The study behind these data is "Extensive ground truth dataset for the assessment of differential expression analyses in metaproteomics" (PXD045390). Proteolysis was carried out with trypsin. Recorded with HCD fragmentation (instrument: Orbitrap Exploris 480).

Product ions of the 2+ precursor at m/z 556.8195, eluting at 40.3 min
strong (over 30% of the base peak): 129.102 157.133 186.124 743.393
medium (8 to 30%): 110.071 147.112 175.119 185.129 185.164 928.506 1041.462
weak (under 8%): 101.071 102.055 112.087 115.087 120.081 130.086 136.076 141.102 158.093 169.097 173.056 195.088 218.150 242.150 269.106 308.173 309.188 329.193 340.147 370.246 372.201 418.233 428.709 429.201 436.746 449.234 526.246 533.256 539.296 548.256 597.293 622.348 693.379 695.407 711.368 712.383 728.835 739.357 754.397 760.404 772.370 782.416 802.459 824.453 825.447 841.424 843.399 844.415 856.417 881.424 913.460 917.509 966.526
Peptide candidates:
* ALGKPIDEAAK, very high, 99%
Modifications: none
Formula: C49H85N13O16
Explained intensity: 64%
Backbone bonds with an ion: 8 of 10
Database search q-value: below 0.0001
Precursor neutral mass: 1111.624 Da
Order taken from the database: A1-L2, P5-I6
Peaks accounted for:
- 102.055: E immonium
- 129.102: y1-H2O
- 130.086: y1-NH3
- 147.112: y1
- 157.133: a2
- 185.129: b2
- 186.124: internal GK
- 218.150: y2
- 242.150: b3
- 370.246: b4
- 372.201: y7++
- 418.233: y4
- 429.201: internal IDEA
- 533.256: y5
- 597.293: internal PIDEAA
- 695.407: b7
- 743.393: y7
- 824.453: b8
- 928.506: y9
- 966.526: b10